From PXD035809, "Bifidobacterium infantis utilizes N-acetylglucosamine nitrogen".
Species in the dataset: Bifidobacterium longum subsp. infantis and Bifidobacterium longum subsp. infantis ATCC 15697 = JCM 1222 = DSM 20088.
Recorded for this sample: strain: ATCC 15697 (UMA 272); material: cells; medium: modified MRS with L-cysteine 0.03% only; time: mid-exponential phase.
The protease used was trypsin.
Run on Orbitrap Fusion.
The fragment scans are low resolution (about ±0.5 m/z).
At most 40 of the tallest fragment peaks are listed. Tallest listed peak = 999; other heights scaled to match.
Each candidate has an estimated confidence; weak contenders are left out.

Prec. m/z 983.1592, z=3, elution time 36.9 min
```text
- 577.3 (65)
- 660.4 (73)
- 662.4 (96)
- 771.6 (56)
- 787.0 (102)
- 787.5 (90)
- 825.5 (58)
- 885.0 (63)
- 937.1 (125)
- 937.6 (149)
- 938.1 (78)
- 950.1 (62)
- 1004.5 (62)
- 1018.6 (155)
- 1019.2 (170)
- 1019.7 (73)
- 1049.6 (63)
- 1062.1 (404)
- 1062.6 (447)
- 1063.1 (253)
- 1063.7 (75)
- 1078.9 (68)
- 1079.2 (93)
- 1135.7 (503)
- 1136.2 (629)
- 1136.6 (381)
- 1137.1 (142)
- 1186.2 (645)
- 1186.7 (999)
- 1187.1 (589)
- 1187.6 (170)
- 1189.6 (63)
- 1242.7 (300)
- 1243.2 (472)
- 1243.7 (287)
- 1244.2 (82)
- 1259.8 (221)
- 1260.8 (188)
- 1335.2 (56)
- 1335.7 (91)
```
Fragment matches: 771.6 -> y(7); 1049.6 -> y(9); 1259.8 -> y(11); 787.0 -> y(15)^2+; 937.1 -> y(18)^2+; 1018.6 -> y(19)^2+; 1062.1 -> y(20)^2+; 1135.7 -> y(21)^2+; 1186.2 -> y(22)^2+; 1242.7 -> y(23)^2+; 1335.2 -> y(25)^2+; 577.3 -> b(5); 825.5 -> b(7); 1189.6 -> b(10); 950.1 -> b(18)^2+; 660.4 -> b(6)-H2O; 1260.8 -> y(11) 13C
Suggested sequence: YDGQLTFSYNADGGAKPIYDAVVNQLK (0.45); else YDGQLTFSYNADGGAKPLYDAVVNQLK (0.45)
Observed mass: 2946.456 Da